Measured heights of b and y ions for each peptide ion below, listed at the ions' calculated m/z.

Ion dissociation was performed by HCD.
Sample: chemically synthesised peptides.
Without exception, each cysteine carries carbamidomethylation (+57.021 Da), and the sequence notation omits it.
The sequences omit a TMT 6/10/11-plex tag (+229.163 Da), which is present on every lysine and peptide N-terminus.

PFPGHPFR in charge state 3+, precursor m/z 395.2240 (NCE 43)
175.119:80% = y1
210.124:6% = y3(2+)
278.653:1% = y4(2+)
322.187:28% = y2
327.223:7% = b1
355.690:1% = y6(2+)
383.216:1% = b5(2+)
419.240:78% = y3
474.291:100% = b2
556.299:4% = y4
571.344:9% = b3
613.320:6% = y5
628.366:28% = b4
710.373:6% = y6

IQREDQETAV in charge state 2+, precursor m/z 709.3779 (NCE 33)
118.086:3% = y1
189.123:10% = y2
290.171:3% = y3
343.254:10% = b1
436.245:100% = b5(2+)
471.313:4% = b2
500.275:8% = b6(2+)
547.272:5% = y5
564.796:41% = b7(2+)
615.320:61% = b8(2+)
627.414:2% = b3
650.838:58% = b9(2+)
871.484:16% = b5
947.443:2% = y8
999.542:3% = b6
1075.501:6% = y9
1128.585:5% = b7

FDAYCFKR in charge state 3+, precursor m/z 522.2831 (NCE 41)
175.119:51% = y1
266.692:2% = y2(2+)
340.226:4% = y3(2+)
377.239:14% = b1
420.242:3% = y4(2+)
492.266:100% = b2
501.773:4% = y5(2+)
532.377:2% = y2
537.292:52% = y6(2+)
563.303:67% = b3
594.805:13% = y7(2+)
679.445:3% = y3
726.366:30% = b4
839.476:6% = y4
1002.539:4% = y5
1033.465:6% = b6
1073.576:3% = y6
1188.603:4% = y7